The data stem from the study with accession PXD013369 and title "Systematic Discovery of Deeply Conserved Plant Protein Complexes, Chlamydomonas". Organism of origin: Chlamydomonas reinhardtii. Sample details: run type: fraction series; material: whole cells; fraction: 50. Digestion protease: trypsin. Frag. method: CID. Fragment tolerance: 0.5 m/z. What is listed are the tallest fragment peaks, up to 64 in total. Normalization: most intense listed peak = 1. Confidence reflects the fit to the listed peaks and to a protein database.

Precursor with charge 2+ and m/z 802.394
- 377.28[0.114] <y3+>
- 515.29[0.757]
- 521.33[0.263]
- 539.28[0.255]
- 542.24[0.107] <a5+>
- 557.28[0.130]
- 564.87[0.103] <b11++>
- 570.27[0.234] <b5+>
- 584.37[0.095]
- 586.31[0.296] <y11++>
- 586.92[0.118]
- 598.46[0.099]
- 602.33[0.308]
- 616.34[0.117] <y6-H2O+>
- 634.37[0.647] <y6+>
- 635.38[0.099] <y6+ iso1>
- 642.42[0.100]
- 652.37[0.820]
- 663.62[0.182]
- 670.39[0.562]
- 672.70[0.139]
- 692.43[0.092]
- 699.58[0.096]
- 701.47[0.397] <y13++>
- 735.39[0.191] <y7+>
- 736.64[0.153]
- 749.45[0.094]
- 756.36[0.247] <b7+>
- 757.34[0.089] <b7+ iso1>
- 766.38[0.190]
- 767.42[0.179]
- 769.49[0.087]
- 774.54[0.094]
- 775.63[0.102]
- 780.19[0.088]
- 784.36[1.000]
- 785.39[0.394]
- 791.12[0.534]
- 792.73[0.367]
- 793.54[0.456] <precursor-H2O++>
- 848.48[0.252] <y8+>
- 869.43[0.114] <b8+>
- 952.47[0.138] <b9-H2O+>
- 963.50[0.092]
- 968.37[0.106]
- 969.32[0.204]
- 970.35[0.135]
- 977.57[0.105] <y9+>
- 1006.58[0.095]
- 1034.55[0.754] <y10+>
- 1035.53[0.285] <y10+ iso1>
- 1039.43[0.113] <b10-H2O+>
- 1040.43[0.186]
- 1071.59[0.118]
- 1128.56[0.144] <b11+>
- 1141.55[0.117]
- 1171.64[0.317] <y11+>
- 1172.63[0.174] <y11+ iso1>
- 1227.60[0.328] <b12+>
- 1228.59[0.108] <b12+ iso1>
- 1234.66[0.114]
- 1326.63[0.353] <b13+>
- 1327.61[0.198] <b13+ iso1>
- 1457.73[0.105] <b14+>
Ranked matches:
1. MATEHGEITSAVVMK (99%)
Molecular formula: C67H114N18O23S2 | Monoisotopic mass: 1602.7746 Da | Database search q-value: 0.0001 | Precursor neutral mass: 1602.773 Da